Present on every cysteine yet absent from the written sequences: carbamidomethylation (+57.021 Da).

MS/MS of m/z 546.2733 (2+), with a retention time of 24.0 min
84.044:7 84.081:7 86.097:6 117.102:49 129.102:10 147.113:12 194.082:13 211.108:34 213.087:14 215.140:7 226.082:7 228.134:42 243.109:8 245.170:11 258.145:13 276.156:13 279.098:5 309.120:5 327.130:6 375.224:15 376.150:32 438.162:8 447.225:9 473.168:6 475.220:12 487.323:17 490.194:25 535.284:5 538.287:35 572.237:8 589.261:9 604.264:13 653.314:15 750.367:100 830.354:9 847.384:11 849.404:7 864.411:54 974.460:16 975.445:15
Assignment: VQNPDYVEK
Confidence in the match: 99%
Modified residues: none
Formula: C48H74N12O17
Precursor error: +2.3 ppm
Matched intensity: 74%
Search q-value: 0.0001
Neutral mass: 1090.532 Da
Peak labels: 84.044: imm(E-H2O), 84.081: imm(K-NH3), 129.102: y1-H2O, 147.113: y1, 211.108: b2-NH3, 213.087: int PD, 228.134: b2, 243.109: int QN, 258.145: y2-H2O, 276.156: y2, 279.098: int DY, 327.130: int NPD, 375.224: y3, 376.150: int PDY, 475.220: int PDYV, 490.194: int NPDY, 538.287: y4, 604.264: int PDYVE, 653.314: y5, 750.367: y6, 847.384: y7-NH3, 864.411: y7, 974.460: y8-H2O, 975.445: y8-NH3

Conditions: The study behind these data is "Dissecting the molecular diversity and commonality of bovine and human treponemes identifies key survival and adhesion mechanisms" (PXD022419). Recorded for this sample: organism: Treponema phagedenis; material: cell pellet. The proteins were cleaved with trypsin. Instrument | Q Exactive.